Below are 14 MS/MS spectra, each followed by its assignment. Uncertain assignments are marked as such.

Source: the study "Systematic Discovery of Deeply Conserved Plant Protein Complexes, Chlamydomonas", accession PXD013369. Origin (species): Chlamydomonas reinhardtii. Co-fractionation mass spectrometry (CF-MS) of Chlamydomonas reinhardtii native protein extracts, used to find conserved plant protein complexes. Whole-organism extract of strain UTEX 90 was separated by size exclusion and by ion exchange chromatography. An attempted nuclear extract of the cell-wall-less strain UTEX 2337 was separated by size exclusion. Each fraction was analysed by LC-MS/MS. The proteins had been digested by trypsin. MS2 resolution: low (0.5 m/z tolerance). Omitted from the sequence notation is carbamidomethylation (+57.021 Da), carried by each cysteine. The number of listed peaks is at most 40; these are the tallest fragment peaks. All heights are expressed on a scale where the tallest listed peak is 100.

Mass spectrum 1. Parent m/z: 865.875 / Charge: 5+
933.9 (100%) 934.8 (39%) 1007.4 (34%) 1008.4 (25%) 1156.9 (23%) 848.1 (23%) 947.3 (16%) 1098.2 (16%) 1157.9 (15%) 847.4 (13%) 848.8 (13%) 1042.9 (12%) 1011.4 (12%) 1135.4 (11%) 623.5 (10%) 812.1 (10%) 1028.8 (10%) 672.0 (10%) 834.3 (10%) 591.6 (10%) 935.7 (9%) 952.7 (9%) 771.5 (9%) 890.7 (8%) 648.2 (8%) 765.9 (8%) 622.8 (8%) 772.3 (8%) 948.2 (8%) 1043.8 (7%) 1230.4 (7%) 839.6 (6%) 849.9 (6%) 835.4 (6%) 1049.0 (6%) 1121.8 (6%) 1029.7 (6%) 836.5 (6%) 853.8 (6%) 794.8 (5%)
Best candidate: AAIRDPDPVVFLENEILYGQAFPVTPQVLDKDFVLPIGK at M+1
Match confidence: 80%
Also possible: AAIRDPDPVVFLEN[+0.9840]EILYGQAFPVTPQVLDKDFVLPIGK 5%; another sequence or form 15%
Taxon: Chlamydomonas reinhardtii
Identified fragments, taking the likeliest candidate:
591.6	b11^2+
622.8	y11^2+
648.2	b12^2+
834.3	b15^2+
890.7	b16^2+
933.9	y17^2+
947.3	b17^2+
1007.4	y18^2+
1028.8	b18^2+
1042.9	y19^2+ or y28-18^3+
1135.4	y21^2+
1156.9	b21^2+
1230.4	b22^2+

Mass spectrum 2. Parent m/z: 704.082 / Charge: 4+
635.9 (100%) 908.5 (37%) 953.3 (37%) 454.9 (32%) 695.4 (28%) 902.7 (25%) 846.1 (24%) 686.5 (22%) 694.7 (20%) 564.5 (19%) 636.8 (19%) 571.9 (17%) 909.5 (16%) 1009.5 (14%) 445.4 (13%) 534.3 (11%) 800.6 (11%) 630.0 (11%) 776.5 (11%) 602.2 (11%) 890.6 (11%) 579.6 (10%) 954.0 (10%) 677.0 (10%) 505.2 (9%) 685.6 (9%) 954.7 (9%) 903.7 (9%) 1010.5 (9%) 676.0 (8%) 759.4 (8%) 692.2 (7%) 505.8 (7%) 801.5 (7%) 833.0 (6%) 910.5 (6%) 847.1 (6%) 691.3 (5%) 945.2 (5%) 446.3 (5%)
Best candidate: RKGEVVPDDAFDSNCITPGTEFMAR at M+1
Match confidence: 60%
Also possible: another sequence or form 40%
Identified fragments:
454.9	y8^2+
534.3	b10^2+
564.5	b15^3+
602.2	b16^3+
635.9	b17^3+
846.1	b15^2+
902.7	b16^2+
908.5	y8
909.5	y8 iso1
953.3	b17^2+
1009.5	y9
1010.5	y9 iso1

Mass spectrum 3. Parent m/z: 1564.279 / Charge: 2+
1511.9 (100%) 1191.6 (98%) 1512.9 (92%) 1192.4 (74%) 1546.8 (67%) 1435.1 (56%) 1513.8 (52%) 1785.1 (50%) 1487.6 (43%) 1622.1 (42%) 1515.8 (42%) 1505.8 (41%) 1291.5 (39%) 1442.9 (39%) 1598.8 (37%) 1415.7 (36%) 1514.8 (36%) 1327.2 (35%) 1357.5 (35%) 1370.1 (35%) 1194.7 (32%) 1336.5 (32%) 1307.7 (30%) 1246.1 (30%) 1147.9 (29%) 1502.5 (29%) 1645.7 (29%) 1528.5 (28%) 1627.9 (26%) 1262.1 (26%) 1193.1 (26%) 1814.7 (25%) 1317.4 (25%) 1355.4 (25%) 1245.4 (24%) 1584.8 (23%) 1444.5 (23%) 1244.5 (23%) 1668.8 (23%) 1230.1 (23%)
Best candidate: SM[+15.9949]SPSAVPSAASLGRGGRSAGAAGGSLHASASAAR at M+1
Match confidence: 35%
Also possible: QFEALQQQLQEAQ[+0.9840]AAAQASAAQQAALEQR 5%; another sequence or form 60%
Identified fragments, taking the likeliest candidate:
1415.7	b15
1668.8	b18-17

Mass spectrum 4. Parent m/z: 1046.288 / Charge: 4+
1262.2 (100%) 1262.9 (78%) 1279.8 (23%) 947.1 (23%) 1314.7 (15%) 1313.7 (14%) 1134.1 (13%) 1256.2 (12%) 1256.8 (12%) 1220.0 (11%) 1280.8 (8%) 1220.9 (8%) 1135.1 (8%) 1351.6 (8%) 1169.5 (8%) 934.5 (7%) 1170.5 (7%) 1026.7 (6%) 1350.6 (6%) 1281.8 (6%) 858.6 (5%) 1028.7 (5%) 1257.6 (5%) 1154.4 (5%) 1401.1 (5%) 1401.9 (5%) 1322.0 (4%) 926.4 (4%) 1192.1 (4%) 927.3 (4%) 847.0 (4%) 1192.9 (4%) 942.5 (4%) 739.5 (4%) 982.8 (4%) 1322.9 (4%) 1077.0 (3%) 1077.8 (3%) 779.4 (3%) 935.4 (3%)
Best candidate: ELGVPIIMHDYLTGGFTANTSLAIYCRDN[+0.9840]GLLLHIHR
Match confidence: 35%
Also possible: another sequence or form 65%
Identified fragments:
1134.1	y19^2+
1169.5	y20^2+
1220.0	y21^2+
1256.2	y33-18^3+
1262.2	y33^3+
1350.6	y24^2+

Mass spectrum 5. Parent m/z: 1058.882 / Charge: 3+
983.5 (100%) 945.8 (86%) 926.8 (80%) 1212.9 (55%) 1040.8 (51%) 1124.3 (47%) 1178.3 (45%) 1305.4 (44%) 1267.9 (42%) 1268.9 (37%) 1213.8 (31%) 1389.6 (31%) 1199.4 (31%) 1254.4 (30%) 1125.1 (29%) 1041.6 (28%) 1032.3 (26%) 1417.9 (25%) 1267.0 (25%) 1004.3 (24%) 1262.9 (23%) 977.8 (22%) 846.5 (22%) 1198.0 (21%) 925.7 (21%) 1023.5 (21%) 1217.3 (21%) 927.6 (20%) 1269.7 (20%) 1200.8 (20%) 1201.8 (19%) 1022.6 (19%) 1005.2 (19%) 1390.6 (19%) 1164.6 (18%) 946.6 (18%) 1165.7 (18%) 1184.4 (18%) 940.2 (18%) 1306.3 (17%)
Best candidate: LLLGPAGQGGNGTGALLLLDEPTNHLDSAACK at M+1
Match confidence: 55%
Also possible: LLLGPAGQGGN[+0.9840]GTGALLLLDEPTNHLDSAACK 5%; another sequence or form 40%
Identified fragments, taking the likeliest candidate:
846.5	b10-18
926.8	y28^3+
945.8	y29^3+
983.5	y30^3+
1184.4	y23^2+
1212.9	y24^2+
1305.4	y26^2+
1389.6	y28^2+
1417.9	y29^2+

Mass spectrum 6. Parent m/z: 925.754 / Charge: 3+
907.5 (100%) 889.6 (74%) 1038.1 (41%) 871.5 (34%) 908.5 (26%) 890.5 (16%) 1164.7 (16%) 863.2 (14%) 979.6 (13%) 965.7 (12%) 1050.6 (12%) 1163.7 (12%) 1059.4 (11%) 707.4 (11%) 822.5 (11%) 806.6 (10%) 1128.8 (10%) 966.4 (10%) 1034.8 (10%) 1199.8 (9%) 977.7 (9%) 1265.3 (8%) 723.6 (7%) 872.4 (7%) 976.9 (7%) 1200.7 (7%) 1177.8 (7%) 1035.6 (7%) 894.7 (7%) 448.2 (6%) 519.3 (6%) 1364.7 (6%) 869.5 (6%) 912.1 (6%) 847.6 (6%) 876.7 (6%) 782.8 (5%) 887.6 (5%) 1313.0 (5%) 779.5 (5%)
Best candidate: RPAAAAAAVDDEDGDGELDLDGMAAMAR at M+1
Match confidence: 90%
Also possible: none found
Molecular formula: C111H180N34O45S2 | Taxon: Chlamydomonas reinhardtii
Identified fragments:
448.2	y4
519.3	y5
707.4	y7
779.5	b9
806.6	b17^2+
822.5	y8
863.2	b18^2+
876.7	b10-18
894.7	b10
1034.8	b21^2+
1050.6	y10
1128.8	b23^2+
1163.7	y11
1199.8	b25^2+
1265.3	b26^2+

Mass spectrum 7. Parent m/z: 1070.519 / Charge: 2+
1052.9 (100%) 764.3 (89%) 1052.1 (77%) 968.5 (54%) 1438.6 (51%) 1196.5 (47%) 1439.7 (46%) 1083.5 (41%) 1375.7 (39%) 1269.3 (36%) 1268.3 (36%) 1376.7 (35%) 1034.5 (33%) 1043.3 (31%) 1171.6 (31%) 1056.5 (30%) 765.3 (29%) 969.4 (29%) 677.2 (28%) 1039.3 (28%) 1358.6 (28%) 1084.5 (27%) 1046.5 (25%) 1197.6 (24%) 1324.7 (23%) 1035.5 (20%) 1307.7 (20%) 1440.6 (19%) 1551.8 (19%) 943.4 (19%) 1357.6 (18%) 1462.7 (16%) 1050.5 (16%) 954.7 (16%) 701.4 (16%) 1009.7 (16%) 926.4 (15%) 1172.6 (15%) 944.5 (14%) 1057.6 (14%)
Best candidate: TMLELLNQLDGFSSNDDVK at M+1
Match confidence: 90%
Also possible: none found
Molecular formula: C91H147N23O34S | Taxon: Chlamydomonas reinhardtii
Identified fragments:
677.2	y6
701.4	b6
764.3	y7
765.3	y7 iso1
926.4	b8-17
943.4	b8
968.5	y9
969.4	y9 iso1
1056.5	b9
1057.6	b9 iso1
1083.5	y10
1084.5	y10 iso1
1171.6	b10
1172.6	b10 iso1
1196.5	y11
1197.6	y11 iso1
1324.7	y12
1357.6	b12-18
1358.6	b12-17
1375.7	b12
1376.7	b12 iso1
1438.6	y13
1439.7	y13 iso1
1462.7	b13
1551.8	y14

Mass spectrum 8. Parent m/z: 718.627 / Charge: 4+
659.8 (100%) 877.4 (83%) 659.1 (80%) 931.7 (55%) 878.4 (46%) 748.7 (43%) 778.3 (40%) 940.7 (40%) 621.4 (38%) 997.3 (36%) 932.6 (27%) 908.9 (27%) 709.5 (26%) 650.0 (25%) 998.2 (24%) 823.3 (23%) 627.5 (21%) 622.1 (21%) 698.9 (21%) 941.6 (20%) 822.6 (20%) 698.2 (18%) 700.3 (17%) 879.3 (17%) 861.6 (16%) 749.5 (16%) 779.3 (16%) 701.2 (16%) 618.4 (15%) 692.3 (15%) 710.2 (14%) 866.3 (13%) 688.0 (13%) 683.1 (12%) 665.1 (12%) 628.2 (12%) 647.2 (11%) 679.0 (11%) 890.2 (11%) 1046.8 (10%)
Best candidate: KAALSIGNVKPLGDMPEGTIVCNVEEK at M+2
Match confidence: 90%
Also possible: none found
Molecular formula: C123H209N33O41S2 | Taxon: Chlamydomonas reinhardtii
Identified fragments:
618.4	y5
683.1	b14^2+
688.0	y12^2+
748.7	b15^2+
778.3	y6
779.3	y6 iso1
861.6	b17^2+
877.4	y7
878.4	y7 iso1
890.2	b18^2+
931.7	b19-18^2+
940.7	b19^2+
997.3	b20^2+
1046.8	b21^2+

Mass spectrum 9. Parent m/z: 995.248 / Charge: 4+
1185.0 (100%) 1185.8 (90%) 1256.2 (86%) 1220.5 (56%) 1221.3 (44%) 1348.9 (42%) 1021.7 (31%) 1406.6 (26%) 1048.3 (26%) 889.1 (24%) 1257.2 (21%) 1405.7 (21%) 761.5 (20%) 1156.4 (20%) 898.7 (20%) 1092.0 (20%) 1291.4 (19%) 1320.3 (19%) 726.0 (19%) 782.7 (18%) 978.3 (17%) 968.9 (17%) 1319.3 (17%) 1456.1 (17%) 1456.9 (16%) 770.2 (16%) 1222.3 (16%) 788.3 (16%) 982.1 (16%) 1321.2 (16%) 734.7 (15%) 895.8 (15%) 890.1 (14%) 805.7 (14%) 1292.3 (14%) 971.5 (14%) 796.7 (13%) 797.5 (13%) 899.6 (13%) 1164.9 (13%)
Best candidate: QRLDVNGAAAATNGGAAAGESVTVFVGNLSWSASEDDIKK at M+1
Match confidence: 60%
Also possible: QRLDVNGAAAATNGGAAAGESVTVFVGN[+0.9840]LSWSASEDDIKK 20%; QRLDVNGAAAATN[+0.9840]GGAAAGESVTVFVGNLSWSASEDDIKK 10%; another sequence or form 10%
Taxon: Chlamydomonas reinhardtii
Identified fragments, taking the likeliest candidate:
734.7	b16^2+
770.2	b17^2+
805.7	b18^2+
898.7	b20^2+ or y16^2+
1048.3	y19^2+
1092.0	y20^2+ or b24^2+
1156.4	y21^2+ or b25-18^2+
1185.0	y22^2+
1220.5	y23^2+
1291.4	y25^2+ or b28-18^2+
1456.1	y29^2+

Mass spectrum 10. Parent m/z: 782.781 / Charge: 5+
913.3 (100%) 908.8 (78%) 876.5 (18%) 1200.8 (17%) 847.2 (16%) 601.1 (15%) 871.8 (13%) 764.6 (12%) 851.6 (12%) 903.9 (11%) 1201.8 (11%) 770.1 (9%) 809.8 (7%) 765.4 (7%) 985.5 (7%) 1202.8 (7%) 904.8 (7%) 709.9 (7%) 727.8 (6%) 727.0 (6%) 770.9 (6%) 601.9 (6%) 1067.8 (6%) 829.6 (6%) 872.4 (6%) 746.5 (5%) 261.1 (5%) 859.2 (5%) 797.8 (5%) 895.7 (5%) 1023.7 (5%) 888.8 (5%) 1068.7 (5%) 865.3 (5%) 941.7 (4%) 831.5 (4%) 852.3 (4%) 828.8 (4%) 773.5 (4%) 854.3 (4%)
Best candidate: FLFVAEAIYKAQAETGEVKGHYLNATAGTCEEMMK at M+2
Match confidence: 60%
Also possible: another sequence or form 40%
Identified fragments:
727.0	b13^2+
903.9	y25-17^3+ or y25-18^3+
985.5	y8

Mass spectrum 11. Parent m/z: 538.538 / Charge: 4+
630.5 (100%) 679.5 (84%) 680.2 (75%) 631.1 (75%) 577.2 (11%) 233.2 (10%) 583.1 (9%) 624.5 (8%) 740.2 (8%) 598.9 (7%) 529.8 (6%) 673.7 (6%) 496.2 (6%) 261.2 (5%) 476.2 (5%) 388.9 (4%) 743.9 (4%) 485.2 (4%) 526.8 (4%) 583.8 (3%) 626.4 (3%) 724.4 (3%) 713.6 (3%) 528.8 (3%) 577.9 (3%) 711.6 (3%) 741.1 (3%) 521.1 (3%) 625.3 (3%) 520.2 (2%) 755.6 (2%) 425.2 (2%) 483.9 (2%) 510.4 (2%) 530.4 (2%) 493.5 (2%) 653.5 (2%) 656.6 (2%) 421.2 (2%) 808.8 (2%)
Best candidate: IFCLHGGLSPTLEALDHIR at M+2
Match confidence: 99%
Also possible: none found
Molecular formula: C96H153N27O27S | Taxon: Chlamydomonas reinhardtii
Identified fragments:
233.2	a2
261.2	b2
421.2	b3
425.2	y3
577.2	y16^3+
583.1	y10^2+
624.5	y17-18^3+
626.4	y11^2+
630.5	y17^3+
679.5	y18^3+
711.6	y13^2+
713.6	b13^2+
724.4	y6
740.2	y14^2+ or b14-18^2+

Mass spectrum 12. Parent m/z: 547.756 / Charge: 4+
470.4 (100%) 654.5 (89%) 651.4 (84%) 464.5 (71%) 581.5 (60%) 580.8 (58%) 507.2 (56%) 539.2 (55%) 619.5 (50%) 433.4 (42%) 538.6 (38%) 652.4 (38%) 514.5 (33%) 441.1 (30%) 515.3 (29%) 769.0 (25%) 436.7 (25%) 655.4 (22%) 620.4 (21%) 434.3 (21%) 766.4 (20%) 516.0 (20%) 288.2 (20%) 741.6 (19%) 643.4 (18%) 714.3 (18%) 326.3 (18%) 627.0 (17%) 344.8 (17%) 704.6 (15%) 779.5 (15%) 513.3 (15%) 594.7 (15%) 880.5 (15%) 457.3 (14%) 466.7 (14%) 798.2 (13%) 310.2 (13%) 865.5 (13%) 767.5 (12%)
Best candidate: HGHNEIDEPMFTQPLMYK at M+1
Match confidence: 99%
Also possible: none found
Molecular formula: C97H143N25O29S2 | Taxon: Chlamydomonas reinhardtii
Identified fragments:
288.2	b5^2+
310.2	y2
326.3	y5^2+
344.8	b6^2+
436.7	b11^3+
441.1	y3
466.7	b8^2+
470.4	b12^3+
580.8	b10^2+
627.0	b16^3+
651.4	y5
652.4	y5 iso1
654.5	b11^2+
769.0	b13^2+
779.5	y6
880.5	y7

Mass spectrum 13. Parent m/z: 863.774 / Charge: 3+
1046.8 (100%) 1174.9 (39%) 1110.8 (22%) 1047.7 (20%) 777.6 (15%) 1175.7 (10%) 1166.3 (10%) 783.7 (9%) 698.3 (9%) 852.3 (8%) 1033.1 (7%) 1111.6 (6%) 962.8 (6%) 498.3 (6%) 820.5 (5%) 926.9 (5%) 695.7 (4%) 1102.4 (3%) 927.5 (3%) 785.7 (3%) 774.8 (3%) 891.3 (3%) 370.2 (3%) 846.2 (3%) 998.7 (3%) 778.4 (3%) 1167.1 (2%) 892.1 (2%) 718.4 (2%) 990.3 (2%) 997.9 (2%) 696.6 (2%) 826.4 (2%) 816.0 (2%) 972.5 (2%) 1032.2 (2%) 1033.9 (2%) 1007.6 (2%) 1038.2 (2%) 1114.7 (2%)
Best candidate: LQQQPAAAAAAAAAAAVGHSN[+0.9840]GGTEAGVK
Match confidence: 80%
Also possible: another sequence or form 20%
Identified fragments:
370.2	b3
498.3	b4
698.3	y25^3+
718.4	y8
777.6	y27-18^3+
783.7	y27^3+
926.9	y22^2+
962.8	y23^2+
1046.8	y25^2+
1110.8	y26^2+
1174.9	y27^2+

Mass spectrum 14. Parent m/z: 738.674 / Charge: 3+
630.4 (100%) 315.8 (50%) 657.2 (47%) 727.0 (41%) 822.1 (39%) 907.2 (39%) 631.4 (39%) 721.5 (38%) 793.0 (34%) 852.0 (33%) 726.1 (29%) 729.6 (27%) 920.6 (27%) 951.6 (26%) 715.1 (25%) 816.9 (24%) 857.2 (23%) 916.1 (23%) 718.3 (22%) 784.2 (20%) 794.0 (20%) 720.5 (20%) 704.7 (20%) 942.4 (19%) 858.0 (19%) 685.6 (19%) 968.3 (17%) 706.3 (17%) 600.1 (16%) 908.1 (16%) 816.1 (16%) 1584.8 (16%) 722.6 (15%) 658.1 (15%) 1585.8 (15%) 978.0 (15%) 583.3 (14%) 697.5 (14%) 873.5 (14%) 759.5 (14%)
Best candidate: GLAAAQAGGGGGEGN[+0.9840]GDGGEPATVSR
Match confidence: 80%
Also possible: another sequence or form 20%
Identified fragments:
315.8	y6^2+
583.3	b7
630.4	y6
631.4	y6 iso1
697.5	b9
759.5	y7 or y17^2+
793.0	b20^2+
852.0	y20^2+
873.5	y9
916.1	y21^2+
942.4	y22-18^2+
951.6	y22^2+
978.0	y23-18^2+
1584.8	b20
1585.8	b20 iso1